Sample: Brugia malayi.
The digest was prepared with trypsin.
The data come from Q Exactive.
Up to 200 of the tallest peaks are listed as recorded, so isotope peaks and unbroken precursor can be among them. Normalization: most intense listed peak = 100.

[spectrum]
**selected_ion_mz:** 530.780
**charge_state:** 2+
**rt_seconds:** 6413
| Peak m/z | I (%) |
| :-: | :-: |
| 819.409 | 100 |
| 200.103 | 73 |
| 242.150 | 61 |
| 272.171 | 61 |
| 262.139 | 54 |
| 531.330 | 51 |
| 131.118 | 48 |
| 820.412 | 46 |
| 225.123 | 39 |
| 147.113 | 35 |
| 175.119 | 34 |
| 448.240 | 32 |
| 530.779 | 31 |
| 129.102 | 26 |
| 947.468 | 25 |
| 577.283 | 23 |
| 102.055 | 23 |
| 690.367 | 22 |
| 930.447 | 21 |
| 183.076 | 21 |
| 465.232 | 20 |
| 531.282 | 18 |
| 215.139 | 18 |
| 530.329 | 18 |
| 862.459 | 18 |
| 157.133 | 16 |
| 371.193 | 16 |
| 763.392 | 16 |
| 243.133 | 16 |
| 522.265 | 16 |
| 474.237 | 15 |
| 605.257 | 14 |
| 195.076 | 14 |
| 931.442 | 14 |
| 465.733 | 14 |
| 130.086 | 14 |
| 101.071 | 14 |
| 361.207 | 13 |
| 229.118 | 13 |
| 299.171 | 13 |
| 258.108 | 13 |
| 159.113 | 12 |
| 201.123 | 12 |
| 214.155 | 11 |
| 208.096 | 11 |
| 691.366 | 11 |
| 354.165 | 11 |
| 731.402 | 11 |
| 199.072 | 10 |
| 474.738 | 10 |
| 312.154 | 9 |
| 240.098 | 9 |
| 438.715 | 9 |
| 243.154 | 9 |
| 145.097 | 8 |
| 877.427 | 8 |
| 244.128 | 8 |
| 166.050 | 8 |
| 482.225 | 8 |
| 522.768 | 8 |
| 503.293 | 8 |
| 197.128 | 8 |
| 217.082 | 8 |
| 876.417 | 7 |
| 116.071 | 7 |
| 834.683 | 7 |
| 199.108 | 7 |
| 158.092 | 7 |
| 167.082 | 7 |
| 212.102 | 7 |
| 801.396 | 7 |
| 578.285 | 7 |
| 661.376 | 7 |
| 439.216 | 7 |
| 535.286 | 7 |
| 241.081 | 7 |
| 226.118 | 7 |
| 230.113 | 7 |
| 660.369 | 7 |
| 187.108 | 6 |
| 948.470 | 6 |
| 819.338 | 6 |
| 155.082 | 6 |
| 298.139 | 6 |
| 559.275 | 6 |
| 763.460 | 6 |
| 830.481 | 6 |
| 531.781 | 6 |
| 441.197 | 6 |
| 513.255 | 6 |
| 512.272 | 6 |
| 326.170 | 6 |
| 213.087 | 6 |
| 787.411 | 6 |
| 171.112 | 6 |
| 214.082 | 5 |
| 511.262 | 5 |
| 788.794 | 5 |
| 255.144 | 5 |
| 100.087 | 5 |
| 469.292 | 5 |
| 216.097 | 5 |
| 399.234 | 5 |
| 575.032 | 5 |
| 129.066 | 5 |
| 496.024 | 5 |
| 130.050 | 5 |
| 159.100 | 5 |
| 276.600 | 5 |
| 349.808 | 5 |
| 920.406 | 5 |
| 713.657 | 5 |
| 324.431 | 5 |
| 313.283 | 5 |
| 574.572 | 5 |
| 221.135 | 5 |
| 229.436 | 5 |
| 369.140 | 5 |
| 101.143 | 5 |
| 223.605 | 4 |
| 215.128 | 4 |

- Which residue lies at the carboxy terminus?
  Lysine [K].

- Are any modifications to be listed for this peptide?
  The answer is no.

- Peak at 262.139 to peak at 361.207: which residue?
  Gap: 99.068 | Match: valine (V) | Residue mass: 99.068

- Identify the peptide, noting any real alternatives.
  IQELESVDK 99%

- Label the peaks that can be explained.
  y7+ at 819.409; b2+ at 242.150; y2+ at 262.139; y7+ isotope at 820.412; b2-NH3+ at 225.123; y1+ at 147.113; y4+ at 448.240; precursor++ at 530.779; y1-H2O+ at 129.102; y8+ at 947.468; y5+ at 577.283; imm. E at 102.055; y6+ at 690.367; y8-NH3+ at 930.447; y8-H2O++ at 465.232; precursor++ isotope at 531.282; b3+ at 371.193; precursor-NH3++ at 522.265; y8++ at 474.237; y8-H2O++ isotope at 465.733; y1-NH3+ at 130.086; imm. Q at 101.071; y3+ at 361.207; a2+ at 214.155; y6+ isotope at 691.366; b3-NH3+ at 354.165; y8++ isotope at 474.738; b2+ isotope at 243.154; y2-H2O+ at 244.128; precursor-NH3++ isotope at 522.768; y7-H2O+ at 801.396; y5+ isotope at 578.285; y8+ isotope at 948.470; y5-H2O+ at 559.275; precursor++ 2nd isotope at 531.781